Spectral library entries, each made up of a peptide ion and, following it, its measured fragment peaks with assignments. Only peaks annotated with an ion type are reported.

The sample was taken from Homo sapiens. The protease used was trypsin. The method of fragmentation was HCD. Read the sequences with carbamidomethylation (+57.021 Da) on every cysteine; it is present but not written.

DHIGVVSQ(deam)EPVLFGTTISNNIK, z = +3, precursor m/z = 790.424
120.082 = 45% [imm F]
147.114 = 12% [y_1]
169.135 = 37% [internal PV-CO]
197.130 = 31% [internal PV]
227.105 = 9% [internal EP]
253.095 = 35% [b_2]
260.199 = 11% [y_2]
310.215 = 18% [internal PVL]
346.125 = 9% [internal SQ(deam)E]
366.180 = 25% [b_3]
423.202 = 16% [b_4]
488.287 = 20% [y_4]
522.272 = 41% [b_5]
532.263 = 28% [b_10++]
575.320 = 60% [y_5]
581.797 = 13% [b_11++]
621.341 = 58% [b_6]
638.339 = 16% [b_12++]
688.406 = 43% [y_6]
690.368 = 12% [b_7-H2O]
708.375 = 16% [b_7]
819.411 = 15% [b_8-H2O]
837.419 = 22% [b_8]
890.501 = 28% [y_8]
929.512 = 22% [y_9-H2O]
930.510 = 23% [y_9-H2O 13C]
947.524 = 89% [y_9]
966.464 = 100% [b_9]
1076.583 = 22% [y_10-H2O]
1077.581 = 23% [y_10-H2O 13C]
1094.594 = 58% [y_10]
1162.588 = 67% [b_11]
1207.681 = 20% [y_11]
1208.676 = 23% [y_11 13C]
1275.674 = 32% [b_12]
Probability correct: 0.99

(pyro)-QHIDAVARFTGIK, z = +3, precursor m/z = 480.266
110.072 = 21% [imm H]
120.081 = 15% [imm F]
129.102 = 40% [y_1-H2O]
130.086 = 42% [y_1-NH3]
147.113 = 38% [y_1]
221.104 = 47% [a_2]
229.118 = 5% [internal ID]
249.098 = 100% [b_2]
334.186 = 5% [a_3]
362.183 = 14% [b_3]
443.254 = 4% [y_12+++]
477.210 = 15% [b_4]
539.306 = 32% [y_10++]
548.246 = 9% [b_5]
552.784 = 5% [b_10-H2O++]
581.295 = 5% [b_11-H2O++]
590.300 = 9% [b_11++]
595.849 = 27% [y_11++]
792.472 = 5% [y_7]
891.535 = 5% [y_8]
1179.593 = 16% [b_11]
Probability correct: 0.99

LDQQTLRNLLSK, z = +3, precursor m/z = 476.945
101.072 = 10% [imm Q]
129.102 = 34% [y_1-H2O]
130.087 = 19% [y_1-NH3]
147.113 = 28% [y_1]
201.123 = 32% [a_2]
216.133 = 12% [y_2-H2O]
229.119 = 21% [b_2]
234.145 = 45% [y_2]
244.093 = 9% [internal DQ]
347.228 = 10% [y_3]
472.799 = 9% [y_8++]
536.830 = 17% [y_9++]
591.852 = 17% [y_10-H2O++]
592.347 = 38% [y_10-NH3++]
600.857 = 48% [y_10++]
649.365 = 12% [y_11-H2O++]
649.863 = 17% [y_11-NH3++]
658.370 = 100% [y_11++]
944.588 = 12% [y_8]
969.516 = 17% [b_8]
1054.599 = 8% [a_9]
1072.639 = 9% [y_9]
1082.599 = 21% [b_9]
Probability correct: 0.99